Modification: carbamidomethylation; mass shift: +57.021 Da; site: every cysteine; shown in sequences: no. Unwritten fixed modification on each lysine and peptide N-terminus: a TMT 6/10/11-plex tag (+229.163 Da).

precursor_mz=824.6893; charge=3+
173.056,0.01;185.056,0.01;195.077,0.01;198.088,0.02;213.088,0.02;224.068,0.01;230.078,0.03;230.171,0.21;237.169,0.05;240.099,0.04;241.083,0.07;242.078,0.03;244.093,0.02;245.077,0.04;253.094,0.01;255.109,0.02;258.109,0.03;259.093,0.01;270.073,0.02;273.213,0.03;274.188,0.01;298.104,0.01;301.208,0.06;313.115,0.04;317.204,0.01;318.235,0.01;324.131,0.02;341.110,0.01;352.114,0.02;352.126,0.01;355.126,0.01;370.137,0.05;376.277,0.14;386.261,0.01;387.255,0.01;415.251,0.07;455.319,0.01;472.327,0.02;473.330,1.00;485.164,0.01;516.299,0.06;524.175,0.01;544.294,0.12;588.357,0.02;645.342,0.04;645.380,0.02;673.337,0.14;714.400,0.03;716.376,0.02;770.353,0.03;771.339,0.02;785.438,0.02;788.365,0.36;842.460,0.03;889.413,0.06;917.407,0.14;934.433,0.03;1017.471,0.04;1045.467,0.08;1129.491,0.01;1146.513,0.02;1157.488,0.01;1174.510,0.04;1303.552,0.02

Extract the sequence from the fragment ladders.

Neutral mass 2471.046 Da (precursor m/z 824.6893, 3+).

For the y series, read from the C-terminus and start from water plus a proton (19.018):
y1 376.277: +357.259 = K(+229.16)
y2 473.330: +97.053 = P
y3 588.357: +115.027 = D
y4 645.380: +57.023 = G
From the last y ion to the intact peptide (MH+): 1826.67 = a gap, not read here

b series from the N-terminal end, starting value H+ (1.007):
b1 301.208: +300.201 = A with the terminal +229.16
b2 415.251: +114.043 = N
b3 544.294: +129.043 = E
b4 673.337: +129.043 = E
b5 788.365: +115.028 = D
b6 917.407: +129.042 = E
b7 1045.467: +128.060 = Q
b8 1174.510: +129.043 = E
b9 1303.552: +129.042 = E

Across the two ladders, b 1303.552 to the complement of y 645.380: 524.13 = a gap, not read here

That gives ANEEDEQEE[gap 524.13]GDPK; these steps do not settle the rest.

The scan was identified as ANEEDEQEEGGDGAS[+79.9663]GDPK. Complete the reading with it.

524.13 Da is GGDGAS[+79.9663], whose residues add up to 524.127.
The whole peptide comes to 2471.038 Da, against 2471.046 measured.

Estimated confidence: very high, 99%
Assigned peaks:
- 173.056: internal GD
- 213.088: internal DP
- 230.078: internal GGD
- 230.171: tag ion
- 237.169: y2++
- 240.099: internal EQ-H2O
- 241.083: internal EE-H2O
- 244.093: internal NE
- 245.077: internal ED
- 258.109: internal EQ
- 259.093: internal EE
- 273.213: a1
- 301.208: b1
- 376.277: y1
- 387.255: a2
- 415.251: b2
- 455.319: y2-H2O
- 473.330: y2
- 516.299: a3
- 544.294: b3
- 588.357: y3
- 645.342: a4
- 645.380: y4
- 673.337: b4
- 714.400: y5-H3PO4
- 770.353: b5-H2O
- 771.339: b5-NH3
- 785.438: y6-H3PO4
- 788.365: b5
- 842.460: y7-H3PO4
- 889.413: a6
- 917.407: b6
- 1017.471: a7
- 1045.467: b7
- 1146.513: a8
- 1157.488: b8-NH3
- 1174.510: b8
- 1303.552: b9